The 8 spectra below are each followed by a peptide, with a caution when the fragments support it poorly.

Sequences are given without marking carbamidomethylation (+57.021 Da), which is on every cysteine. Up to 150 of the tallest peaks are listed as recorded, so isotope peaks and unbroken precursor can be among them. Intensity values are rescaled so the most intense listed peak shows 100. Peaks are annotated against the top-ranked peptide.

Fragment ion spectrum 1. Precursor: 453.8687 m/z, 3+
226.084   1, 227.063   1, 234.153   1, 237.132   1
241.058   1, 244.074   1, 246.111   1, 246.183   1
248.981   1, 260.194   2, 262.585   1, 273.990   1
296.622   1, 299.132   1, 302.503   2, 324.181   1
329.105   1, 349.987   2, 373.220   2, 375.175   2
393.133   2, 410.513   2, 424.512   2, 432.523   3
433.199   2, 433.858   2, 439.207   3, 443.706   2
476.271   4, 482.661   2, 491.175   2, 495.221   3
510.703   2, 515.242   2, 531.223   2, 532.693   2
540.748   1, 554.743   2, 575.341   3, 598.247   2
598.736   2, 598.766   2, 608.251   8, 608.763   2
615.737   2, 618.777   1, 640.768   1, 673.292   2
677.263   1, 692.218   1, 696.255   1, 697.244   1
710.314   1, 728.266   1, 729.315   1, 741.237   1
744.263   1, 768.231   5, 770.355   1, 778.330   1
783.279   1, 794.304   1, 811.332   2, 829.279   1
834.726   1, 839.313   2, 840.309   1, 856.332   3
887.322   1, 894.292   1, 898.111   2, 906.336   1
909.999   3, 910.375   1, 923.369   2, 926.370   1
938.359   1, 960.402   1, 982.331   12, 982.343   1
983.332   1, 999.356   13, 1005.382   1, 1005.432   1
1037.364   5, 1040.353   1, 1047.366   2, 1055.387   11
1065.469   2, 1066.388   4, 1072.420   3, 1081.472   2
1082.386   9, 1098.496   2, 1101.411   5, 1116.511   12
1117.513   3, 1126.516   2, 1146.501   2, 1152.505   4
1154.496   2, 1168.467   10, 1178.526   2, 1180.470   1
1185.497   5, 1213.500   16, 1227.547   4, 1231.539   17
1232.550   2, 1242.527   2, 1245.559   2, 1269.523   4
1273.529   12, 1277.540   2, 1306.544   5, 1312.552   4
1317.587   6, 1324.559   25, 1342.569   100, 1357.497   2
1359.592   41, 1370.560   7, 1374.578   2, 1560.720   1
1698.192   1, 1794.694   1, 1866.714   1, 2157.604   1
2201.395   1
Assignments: 260.194 [y2 +LK], 476.271 [y4 +DT], 575.341 [y5 +V], 515.242 [y9²⁺], 1116.511 [y10 +S], 1231.539 [y11 +D], 999.356 [b9], 1213.500 [b11 +TL], 1098.496 [y10-H2O], 226.084 [b2-H2O], 227.063 [b2-NH3], 768.231 [b7-NH3], 982.331 [b9-NH3], 1082.386 [b10-H2O], 1185.497 [a11], 1359.592 [parent], 983.332 [b9-NH3 13C], 1117.513 [y10 13C], 1232.550 [y11 13C]
Peptide call: QDSLSSEVDTLK and a calcium ion in place of two protons (+37.947 Da), position not fixed by the fragments
Certainty: 0.90
Alternatives: -
Protein match: Golgin subfamily A member 3 (GOLGA3, Q08378)

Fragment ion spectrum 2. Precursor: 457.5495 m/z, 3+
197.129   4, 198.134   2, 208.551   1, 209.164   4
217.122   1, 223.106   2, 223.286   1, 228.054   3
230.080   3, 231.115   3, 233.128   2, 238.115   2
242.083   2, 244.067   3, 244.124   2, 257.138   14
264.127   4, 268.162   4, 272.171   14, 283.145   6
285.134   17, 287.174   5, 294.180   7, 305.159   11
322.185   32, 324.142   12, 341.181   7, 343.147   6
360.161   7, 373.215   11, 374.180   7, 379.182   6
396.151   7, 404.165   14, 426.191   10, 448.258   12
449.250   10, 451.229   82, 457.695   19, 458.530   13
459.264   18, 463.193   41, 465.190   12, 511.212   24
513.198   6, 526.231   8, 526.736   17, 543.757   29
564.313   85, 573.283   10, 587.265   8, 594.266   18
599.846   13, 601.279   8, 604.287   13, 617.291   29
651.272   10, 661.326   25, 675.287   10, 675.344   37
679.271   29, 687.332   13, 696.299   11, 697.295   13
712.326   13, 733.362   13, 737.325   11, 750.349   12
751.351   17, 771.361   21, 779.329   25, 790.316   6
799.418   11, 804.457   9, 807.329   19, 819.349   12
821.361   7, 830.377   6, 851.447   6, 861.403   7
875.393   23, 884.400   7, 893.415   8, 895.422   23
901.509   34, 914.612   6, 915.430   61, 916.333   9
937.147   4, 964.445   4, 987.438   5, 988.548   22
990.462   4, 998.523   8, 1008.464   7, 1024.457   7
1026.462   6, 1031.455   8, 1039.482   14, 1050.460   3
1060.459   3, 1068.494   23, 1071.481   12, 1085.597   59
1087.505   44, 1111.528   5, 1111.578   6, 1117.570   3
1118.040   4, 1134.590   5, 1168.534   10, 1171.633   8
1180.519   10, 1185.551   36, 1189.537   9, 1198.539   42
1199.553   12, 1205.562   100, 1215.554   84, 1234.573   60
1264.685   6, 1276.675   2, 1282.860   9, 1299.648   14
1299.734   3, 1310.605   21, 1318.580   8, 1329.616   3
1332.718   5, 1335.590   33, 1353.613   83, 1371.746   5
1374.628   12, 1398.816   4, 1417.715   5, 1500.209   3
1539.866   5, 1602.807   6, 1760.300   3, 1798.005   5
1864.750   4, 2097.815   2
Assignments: 322.185 [y2 +FR], 451.229 [y3 +E], 564.313 [y4 +L], 543.757 [y9²⁺], 617.291 [y10²⁺ +F], 285.134 [b2 +HF], 679.271 [b6], 807.329 [b7 +Q], 404.165 [b7²⁺], 305.159 [y2-NH3], 675.344 [y5-NH3], 1068.494 [y9-H2O], 1215.554 [y10-H2O], 790.316 [b7-NH3], 1031.455 [b9-H2O], 257.138 [a2]
Peptide call: HFSVEGQLEFR, carrying a sodium ion in place of a proton (+21.982 Da) at an undetermined site
Certainty: 0.90
Alternatives: -

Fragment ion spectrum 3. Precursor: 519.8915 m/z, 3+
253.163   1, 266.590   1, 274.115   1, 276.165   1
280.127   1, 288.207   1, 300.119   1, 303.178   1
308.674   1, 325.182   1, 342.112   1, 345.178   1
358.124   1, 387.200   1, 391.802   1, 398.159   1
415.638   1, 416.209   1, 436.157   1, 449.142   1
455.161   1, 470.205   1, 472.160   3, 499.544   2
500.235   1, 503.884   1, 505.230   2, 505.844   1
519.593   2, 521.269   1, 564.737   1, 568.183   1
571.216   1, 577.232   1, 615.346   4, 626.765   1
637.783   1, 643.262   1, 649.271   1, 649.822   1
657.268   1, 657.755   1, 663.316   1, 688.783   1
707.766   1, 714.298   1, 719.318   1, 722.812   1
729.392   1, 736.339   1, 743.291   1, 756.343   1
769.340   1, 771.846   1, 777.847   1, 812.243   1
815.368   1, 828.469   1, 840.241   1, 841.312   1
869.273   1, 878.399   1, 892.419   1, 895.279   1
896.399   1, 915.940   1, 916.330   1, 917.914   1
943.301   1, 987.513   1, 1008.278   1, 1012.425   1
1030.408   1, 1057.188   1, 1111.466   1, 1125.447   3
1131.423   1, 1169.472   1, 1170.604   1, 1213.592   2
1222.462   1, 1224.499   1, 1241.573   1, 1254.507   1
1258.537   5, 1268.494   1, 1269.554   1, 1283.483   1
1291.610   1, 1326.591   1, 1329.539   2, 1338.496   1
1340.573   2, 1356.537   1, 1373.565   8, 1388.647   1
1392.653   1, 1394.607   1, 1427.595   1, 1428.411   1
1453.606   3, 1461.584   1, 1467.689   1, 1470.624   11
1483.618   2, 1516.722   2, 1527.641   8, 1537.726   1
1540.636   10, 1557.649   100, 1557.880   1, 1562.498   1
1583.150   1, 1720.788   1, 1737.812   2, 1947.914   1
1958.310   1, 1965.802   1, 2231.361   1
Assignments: 276.165 [y2 +TR], 615.346 [y5 +PLE], 729.392 [y6 +N], 896.399 [y7 +E(+37.96)], 1111.466 [y9 +TN], 1258.537 [y10 +F], 1373.565 [y11 +D], 1470.624 [y12 +P], 300.119 [b3 +SPD], 943.301 [b8], 387.200 [y3-H2O], 1356.537 [y11-NH3], 1453.606 [y12-NH3], 812.243 [b7-NH3], 1557.649 [parent]
Peptide call: SPDFTNENPLETR + a potassium ion in place of a proton (+37.956 Da) (site open)
Certainty: 0.90
Alternatives: -
Protein match: Sodium/potassium-transporting ATPase subunit alpha-1 (ATP1A1, P05023)

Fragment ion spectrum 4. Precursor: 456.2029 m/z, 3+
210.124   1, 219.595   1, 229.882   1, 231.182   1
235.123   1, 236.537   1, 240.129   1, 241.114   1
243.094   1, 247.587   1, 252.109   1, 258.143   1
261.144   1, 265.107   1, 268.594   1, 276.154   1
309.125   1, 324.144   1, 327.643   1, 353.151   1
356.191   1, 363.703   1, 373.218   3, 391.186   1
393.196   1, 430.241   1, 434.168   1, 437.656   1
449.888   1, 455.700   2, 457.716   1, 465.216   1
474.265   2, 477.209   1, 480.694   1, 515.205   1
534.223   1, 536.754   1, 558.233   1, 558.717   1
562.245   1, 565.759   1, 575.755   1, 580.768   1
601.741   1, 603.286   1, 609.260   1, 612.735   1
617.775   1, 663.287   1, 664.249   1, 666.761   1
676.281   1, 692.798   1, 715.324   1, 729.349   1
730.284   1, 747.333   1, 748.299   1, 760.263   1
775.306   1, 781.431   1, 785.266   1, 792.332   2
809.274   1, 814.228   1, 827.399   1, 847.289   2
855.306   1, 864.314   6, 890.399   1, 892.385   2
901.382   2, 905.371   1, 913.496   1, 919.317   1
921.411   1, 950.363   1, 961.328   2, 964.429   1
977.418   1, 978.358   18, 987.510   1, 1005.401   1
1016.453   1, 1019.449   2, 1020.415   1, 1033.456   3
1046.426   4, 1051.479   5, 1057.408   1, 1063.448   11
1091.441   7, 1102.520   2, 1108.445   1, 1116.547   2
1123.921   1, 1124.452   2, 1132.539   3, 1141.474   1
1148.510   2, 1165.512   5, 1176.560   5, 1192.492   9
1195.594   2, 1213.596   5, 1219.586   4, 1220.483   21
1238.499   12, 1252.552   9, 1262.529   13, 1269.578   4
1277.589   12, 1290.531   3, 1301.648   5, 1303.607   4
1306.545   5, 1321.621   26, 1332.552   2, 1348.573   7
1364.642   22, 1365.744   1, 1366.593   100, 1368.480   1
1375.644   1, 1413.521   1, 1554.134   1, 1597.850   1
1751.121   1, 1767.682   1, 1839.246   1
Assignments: 276.154 [y2 +EK], 1051.479 [y9], 1165.512 [y10 +N], 1252.552 [y11 +S], 864.314 [b8], 978.358 [b9 +N], 1091.441 [b10 +L], 1220.483 [b11 +E], 258.143 [y2-H2O], 1033.456 [y9-H2O], 617.775 [y11-H2O²⁺], 847.289 [b8-NH3], 961.328 [b9-NH3], 950.363 [a9], 1063.448 [a10], 1192.492 [a11], 1366.593 [parent]
Peptide call: NSNPALNDNLEK with a calcium ion in place of two protons (+37.947 Da) (unlocalised)
Certainty: 0.90
Alternatives: -
Protein match: Chloride intracellular channel protein 1 (CLIC1, O00299)

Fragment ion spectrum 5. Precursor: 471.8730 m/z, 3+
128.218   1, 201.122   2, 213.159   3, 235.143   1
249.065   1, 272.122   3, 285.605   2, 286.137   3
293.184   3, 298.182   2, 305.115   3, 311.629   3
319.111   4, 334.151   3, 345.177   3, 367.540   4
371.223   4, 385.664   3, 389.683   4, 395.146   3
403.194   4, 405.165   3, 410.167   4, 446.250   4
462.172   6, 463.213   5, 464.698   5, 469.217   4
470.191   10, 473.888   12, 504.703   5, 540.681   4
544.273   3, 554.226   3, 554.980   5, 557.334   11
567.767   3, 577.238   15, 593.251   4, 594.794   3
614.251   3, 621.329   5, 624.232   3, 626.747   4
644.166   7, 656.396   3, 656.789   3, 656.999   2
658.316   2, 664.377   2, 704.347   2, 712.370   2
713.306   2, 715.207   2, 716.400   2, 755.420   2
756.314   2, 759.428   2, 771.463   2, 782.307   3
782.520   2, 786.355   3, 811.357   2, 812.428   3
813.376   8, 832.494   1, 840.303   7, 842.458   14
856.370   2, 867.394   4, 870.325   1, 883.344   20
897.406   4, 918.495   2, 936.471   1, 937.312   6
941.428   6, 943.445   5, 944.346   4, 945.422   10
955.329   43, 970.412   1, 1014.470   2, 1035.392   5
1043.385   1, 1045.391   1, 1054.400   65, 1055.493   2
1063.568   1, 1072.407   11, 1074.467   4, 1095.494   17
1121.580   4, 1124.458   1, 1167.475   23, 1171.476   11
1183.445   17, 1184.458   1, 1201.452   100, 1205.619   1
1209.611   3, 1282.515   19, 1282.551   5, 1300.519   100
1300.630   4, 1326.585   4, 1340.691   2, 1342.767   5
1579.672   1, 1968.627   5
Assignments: 644.166 [y5], 715.207 [y6 +A], 1043.385 [y9 +QSL], 1201.452 [y11 +SA], 1300.519 [y12 +V], 213.159 [b2 +IV], 371.223 [b4 +SA], 1167.475 [b11], 1183.445 [y11-H2O], 1282.515 [y12-H2O], 1184.458 [y11-H2O 13C]
Peptide call: IVSAQSLAEDDVE, carrying a calcium ion in place of two protons (+37.947 Da) at an undetermined site
Certainty: 0.80
Alternatives: -

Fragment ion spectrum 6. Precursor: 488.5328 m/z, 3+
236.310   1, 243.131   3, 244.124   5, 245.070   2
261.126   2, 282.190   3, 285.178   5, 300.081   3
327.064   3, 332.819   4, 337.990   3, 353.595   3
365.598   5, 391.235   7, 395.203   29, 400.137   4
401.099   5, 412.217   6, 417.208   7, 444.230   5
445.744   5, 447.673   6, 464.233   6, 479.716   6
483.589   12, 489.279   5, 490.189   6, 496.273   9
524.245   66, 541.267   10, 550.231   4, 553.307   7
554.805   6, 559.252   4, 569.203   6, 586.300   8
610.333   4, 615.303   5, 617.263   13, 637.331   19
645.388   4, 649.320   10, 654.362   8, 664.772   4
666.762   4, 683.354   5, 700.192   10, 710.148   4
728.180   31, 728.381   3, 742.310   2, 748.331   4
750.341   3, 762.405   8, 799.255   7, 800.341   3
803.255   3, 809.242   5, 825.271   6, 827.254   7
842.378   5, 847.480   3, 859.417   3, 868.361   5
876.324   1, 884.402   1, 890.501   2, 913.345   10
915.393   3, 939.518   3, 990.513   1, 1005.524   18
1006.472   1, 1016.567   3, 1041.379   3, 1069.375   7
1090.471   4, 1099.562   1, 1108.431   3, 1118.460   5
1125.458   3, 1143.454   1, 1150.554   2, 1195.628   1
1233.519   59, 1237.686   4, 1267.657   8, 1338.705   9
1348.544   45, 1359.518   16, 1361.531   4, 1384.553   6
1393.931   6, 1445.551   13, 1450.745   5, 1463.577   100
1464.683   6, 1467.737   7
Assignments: 395.203 [y3 +GYR], 524.245 [y4 +E], 637.331 [y5 +I], 1233.519 [y10], 617.263 [y10²⁺], 1348.544 [y11 +D], 728.180 [b6], 827.254 [b7 +V], 1069.375 [b9 +IE], 809.242 [b7-H2O], 700.192 [a6], 799.255 [a7], 1041.379 [a9], 1463.577 [parent]
Peptide call: DDGSWEVIEGYR with a potassium ion in place of a proton (+37.956 Da) (unlocalised)
Certainty: 0.90
Alternatives: -

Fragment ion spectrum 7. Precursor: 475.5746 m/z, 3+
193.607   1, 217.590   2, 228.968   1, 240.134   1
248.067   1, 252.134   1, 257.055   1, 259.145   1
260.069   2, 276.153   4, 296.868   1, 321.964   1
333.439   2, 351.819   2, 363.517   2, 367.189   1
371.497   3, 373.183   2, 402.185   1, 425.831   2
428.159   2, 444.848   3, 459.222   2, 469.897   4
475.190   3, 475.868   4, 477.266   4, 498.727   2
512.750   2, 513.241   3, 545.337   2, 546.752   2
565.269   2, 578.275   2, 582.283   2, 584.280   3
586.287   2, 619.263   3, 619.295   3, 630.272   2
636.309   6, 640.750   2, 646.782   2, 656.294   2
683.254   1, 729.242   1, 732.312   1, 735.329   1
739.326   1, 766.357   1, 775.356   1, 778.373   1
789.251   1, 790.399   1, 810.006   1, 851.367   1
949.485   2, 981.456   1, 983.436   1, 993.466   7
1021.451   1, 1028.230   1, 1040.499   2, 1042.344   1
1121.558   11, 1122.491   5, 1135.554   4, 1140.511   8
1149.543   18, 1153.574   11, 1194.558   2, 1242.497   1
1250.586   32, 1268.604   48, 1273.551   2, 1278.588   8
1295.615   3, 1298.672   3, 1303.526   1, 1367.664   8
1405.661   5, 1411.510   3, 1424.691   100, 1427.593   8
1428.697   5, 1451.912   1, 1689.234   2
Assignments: 276.153 [y2 +EK], 1040.499 [y9], 1153.574 [y10 +L], 1268.604 [y11 +D], 1367.664 [y12 +V], 1149.543 [b11], 1278.588 [b12 +E], 1135.554 [y10-H2O], 1250.586 [y11-H2O], 367.189 [b4-H2O], 469.897 [parent-NH3³⁺], 1424.691 [parent]
Peptide call: GVDLVLNSLAEEK with a potassium ion in place of a proton (+37.956 Da) (unlocalised)
Certainty: 0.40
Alternatives: -

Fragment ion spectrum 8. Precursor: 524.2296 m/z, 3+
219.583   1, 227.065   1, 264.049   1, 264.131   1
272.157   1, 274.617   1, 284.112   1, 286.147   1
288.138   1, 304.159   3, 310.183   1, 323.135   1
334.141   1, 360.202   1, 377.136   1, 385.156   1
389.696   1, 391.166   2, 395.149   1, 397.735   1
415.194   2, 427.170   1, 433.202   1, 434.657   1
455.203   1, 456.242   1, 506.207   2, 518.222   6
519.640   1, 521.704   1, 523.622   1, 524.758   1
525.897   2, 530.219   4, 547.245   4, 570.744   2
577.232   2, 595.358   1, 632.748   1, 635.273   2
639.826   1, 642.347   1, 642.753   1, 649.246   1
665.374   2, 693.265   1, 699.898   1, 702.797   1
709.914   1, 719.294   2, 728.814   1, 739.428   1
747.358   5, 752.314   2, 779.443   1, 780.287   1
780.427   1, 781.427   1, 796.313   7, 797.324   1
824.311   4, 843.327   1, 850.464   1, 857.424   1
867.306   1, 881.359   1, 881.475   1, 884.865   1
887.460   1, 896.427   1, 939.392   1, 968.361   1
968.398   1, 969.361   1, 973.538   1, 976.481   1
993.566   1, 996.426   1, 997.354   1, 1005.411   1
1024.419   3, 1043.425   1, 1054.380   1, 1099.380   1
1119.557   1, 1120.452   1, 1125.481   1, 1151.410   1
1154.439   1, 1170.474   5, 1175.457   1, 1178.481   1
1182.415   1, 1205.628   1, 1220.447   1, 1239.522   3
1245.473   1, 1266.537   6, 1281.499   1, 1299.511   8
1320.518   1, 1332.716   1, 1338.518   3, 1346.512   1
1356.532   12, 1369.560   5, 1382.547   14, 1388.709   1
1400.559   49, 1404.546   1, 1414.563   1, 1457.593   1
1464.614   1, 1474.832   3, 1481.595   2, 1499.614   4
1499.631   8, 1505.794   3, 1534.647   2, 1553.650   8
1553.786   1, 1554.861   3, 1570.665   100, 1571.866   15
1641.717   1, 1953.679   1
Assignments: 304.159 [y2 +ER], 433.202 [y3 +E], 547.245 [y4 +N], 747.358 [y6 +LS], 521.704 [y9²⁺ +GAE(+37.96)], 1170.474 [y10 +Q], 1299.511 [y11 +E], 1400.559 [y12 +T], 1499.631 [y13 +V], 272.157 [b3 +AVT], 824.311 [b8], 1024.419 [b10 +LS], 286.147 [y2-H2O], 415.194 [y3-H2O], 530.219 [y4-NH3], 968.361 [y8-NH3], 577.232 [y10-NH3²⁺], 1281.499 [y11-H2O], 1382.547 [y12-H2O], 1481.595 [y13-H2O], 1120.452 [b11-H2O], 796.313 [a8], 996.426 [a10], 518.222 [parent-H2O³⁺], 1570.665 [parent], 969.361 [y8-NH3 13C]
Peptide call: AVTEQGAELSNEER plus a potassium ion in place of a proton (+37.956 Da), site not determined
Certainty: 0.90
Alternatives: -
Protein match: 14-3-3 protein theta (YWHAQ, P27348)

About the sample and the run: Source species: Homo sapiens. The study asks how hypoxia promotes glycolysis beyond HIF-1-driven transcription of glycolytic enzymes. Rate-limiting glycolytic enzymes were immunoprecipitated from Caco-2 intestinal epithelial cells kept in normoxia or hypoxia (1% O2), and their interactomes were analysed by mass spectrometry. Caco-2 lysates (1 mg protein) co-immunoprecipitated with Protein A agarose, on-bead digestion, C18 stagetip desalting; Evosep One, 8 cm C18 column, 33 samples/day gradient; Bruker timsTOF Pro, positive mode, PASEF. Proteins were proteolysed with trypsin. The software merged each recognised isotope cluster into one peak at charge 1.